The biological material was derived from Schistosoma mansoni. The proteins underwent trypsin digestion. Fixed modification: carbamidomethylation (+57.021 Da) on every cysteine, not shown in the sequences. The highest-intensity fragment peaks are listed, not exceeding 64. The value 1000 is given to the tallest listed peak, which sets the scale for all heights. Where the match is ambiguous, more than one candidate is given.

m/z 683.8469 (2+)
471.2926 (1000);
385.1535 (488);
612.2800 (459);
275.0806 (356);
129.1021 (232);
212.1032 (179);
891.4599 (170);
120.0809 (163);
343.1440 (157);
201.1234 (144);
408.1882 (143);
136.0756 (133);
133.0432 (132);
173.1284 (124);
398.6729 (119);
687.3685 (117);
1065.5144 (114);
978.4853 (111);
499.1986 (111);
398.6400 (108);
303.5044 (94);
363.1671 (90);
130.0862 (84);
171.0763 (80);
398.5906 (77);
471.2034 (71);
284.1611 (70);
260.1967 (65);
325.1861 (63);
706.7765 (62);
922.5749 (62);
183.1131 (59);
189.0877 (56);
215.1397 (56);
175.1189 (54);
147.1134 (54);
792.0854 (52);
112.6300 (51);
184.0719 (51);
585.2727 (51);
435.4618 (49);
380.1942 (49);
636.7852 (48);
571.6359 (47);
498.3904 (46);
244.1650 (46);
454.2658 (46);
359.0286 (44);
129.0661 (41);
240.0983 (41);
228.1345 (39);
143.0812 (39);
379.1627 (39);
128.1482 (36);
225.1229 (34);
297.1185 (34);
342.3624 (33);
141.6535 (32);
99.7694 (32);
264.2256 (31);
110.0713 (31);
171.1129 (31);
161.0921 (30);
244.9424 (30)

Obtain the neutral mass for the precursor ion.
(m/z − 1.00728) × 2 = 1365.679 Da.

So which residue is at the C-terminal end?
That is lysine (K).

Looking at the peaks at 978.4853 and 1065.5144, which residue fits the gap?
Peak-to-peak difference 87.0291; matches serine (S), residue mass 87.0320.

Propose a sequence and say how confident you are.
ISTSSGFTDPNLK, probability 99%

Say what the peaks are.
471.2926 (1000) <y4+>;
385.1535 (488) <?>;
612.2800 (459) <?>;
275.0806 (356) <?>;
129.1021 (232) <y1-H2O+>;
212.1032 (179) <?>;
891.4599 (170) <y8+>;
120.0809 (163) <imm F>;
343.1440 (157) <?>;
201.1234 (144) <b2+>;
408.1882 (143) <?>;
136.0756 (133) <?>;
133.0432 (132) <?>;
173.1284 (124) <a2+>;
398.6729 (119) <?>;
687.3685 (117) <y6+>;
1065.5144 (114) <y10+>;
978.4853 (111) <y9+>;
499.1986 (111) <?>;
398.6400 (108) <?>;
303.5044 (94) <?>;
363.1671 (90) <?>;
130.0862 (84) <y1-NH3+>;
171.0763 (80) <?>;
398.5906 (77) <?>;
471.2034 (71) <?>;
284.1611 (70) <b3-H2O+>;
260.1967 (65) <y2+>;
325.1861 (63) <internal-PNL>;
706.7765 (62) <?>;
922.5749 (62) <?>;
183.1131 (59) <b2-H2O+>;
189.0877 (56) <?>;
215.1397 (56) <?>;
175.1189 (54) <?>;
147.1134 (54) <y1+>;
792.0854 (52) <?>;
112.6300 (51) <?>;
184.0719 (51) <?>;
585.2727 (51) <?>;
435.4618 (49) <?>;
380.1942 (49) <?>;
636.7852 (48) <?>;
571.6359 (47) <?>;
498.3904 (46) <?>;
244.1650 (46) <?>;
454.2658 (46) <y4-NH3+>;
359.0286 (44) <?>;
129.0661 (41) <?>;
240.0983 (41) <?>;
228.1345 (39) <?>;
143.0812 (39) <?>;
379.1627 (39) <internal-SSGF>;
128.1482 (36) <?>;
225.1229 (34) <?>;
297.1185 (34) <?>;
342.3624 (33) <?>;
141.6535 (32) <?>;
99.7694 (32) <?>;
264.2256 (31) <?>;
110.0713 (31) <?>;
171.1129 (31) <?>;
161.0921 (30) <?>;
244.9424 (30) <?>

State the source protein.
Putative fimbrin/plastin (A0A3Q0KPG5), residues 554 to 566.